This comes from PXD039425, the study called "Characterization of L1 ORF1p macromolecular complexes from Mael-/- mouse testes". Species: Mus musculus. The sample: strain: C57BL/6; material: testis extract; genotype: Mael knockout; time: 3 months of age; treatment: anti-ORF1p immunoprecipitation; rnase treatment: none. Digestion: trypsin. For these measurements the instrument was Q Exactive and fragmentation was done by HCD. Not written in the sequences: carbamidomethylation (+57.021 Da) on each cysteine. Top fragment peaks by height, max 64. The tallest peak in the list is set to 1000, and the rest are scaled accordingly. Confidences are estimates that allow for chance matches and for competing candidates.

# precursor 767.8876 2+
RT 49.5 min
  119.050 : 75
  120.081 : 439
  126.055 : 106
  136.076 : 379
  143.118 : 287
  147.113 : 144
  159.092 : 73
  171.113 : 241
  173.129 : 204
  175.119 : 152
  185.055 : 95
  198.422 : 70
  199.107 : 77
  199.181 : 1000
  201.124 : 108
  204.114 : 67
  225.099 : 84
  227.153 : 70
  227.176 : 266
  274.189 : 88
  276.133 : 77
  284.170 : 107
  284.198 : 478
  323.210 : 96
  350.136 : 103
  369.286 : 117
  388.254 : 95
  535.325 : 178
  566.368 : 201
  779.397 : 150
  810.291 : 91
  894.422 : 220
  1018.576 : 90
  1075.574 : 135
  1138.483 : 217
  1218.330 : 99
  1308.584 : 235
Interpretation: IIGIDEN[Deamidated]EDFQLK (0.99)
Mass error: +2.9 ppm | Observed mass: 1533.761 Da | Residues the ladder does not order: D5-E6, E8-D9, Q11-L12
Annotation:
* 120.081 = imm(F)
* 143.118 = int IG-CO
* 147.113 = y1
* 171.113 = int IG
* 199.181 = a2
* 227.176 = b2
* 276.133 = int FQ
* 284.198 = b3
* 388.254 = y3
* 535.325 = y4
* 779.397 = y6
* 894.422 = y7
* 1138.483 = y9